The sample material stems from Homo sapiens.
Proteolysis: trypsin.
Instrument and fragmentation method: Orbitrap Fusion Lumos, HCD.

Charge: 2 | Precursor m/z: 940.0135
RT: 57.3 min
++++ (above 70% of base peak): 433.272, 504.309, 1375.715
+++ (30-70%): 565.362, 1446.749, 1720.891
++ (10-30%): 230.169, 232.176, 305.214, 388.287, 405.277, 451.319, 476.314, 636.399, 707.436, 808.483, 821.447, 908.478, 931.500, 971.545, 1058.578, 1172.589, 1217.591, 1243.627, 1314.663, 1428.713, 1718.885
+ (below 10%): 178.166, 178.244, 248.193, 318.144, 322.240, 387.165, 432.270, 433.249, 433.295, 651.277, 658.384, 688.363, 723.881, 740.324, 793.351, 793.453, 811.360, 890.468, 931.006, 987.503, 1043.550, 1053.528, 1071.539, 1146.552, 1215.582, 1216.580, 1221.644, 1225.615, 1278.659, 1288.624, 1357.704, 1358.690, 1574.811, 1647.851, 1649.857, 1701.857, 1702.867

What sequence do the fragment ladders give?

Precursor m/z 940.0135 at 2+ works out to 1878.012 Da neutral mass.

With water plus a proton (19.018) as the starting point, the y ladder from the C-terminus reads:
y1 451.319: +432.301 = K(+304.21)
y2 565.362: +114.043 = N
y3 636.399: +71.037 = A
y4 707.436: +71.037 = A
y5 808.483: +101.047 = T
y6 971.545: +163.062 = Y
y7 1058.578: +87.033 = S
y8 1221.644: +163.066 = Y
y9 1278.659: +57.015 = G
y10 1375.715: +97.056 = P
y11 1446.749: +71.034 = A
Step from the final y ion to the whole peptide (MH+): 432.27 = Q with the terminal +304.21

b ladder (N-terminus first), start = proton (1.007):
b1 433.272: +432.265 = Q with the terminal +304.21
b2 504.309: +71.037 = A
b4 658.384: +154.075 = maybe G + P; order not shown
b5 821.447: +163.063 = Y
b6 908.478: +87.031 = S
b7 1071.539: +163.061 = Y
b8 1172.589: +101.050 = T
b9 1243.627: +71.038 = A
b10 1314.663: +71.036 = A
b11 1428.713: +114.050 = N
MH+ minus water minus the last b ion: 432.30 = K(+304.21)

Matched to [+304.2071]-QAPGYSYTAANK[+304.2071], 1878.013 Da calc.

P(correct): 99%
Assignments: 433.272 -> b1 | 504.309 -> b2 | 1375.715 -> y10 | 1446.749 -> y11 | 565.362 -> y2 | 636.399 -> y3 | 451.319 -> y1 | 808.483 -> y5 | 707.436 -> y4 | 1058.578 -> y7 | 305.214 -> cleaved tag | 821.447 -> b5 | 476.314 -> a2 | 405.277 -> a1 | 1314.663 -> b10 | 1243.627 -> b9 | 931.500 -> prec-NH3++ | 908.478 -> b6 | 1172.589 -> b8 | 971.545 -> y6 | 1428.713 -> b11 | 931.006 -> prec-H2O++ | 1071.539 -> b7 | 658.384 -> b4 | 1278.659 -> y9 | 793.453 -> a5 | 1358.690 -> y10-NH3 | 1357.704 -> y10-H2O | 1221.644 -> y8 | 318.144 -> internal PGY | 1225.615 -> b9-H2O | 688.363 -> y10++ | 1043.550 -> a7 | 890.468 -> b6-H2O | 723.881 -> y11++ | 1053.528 -> b7-H2O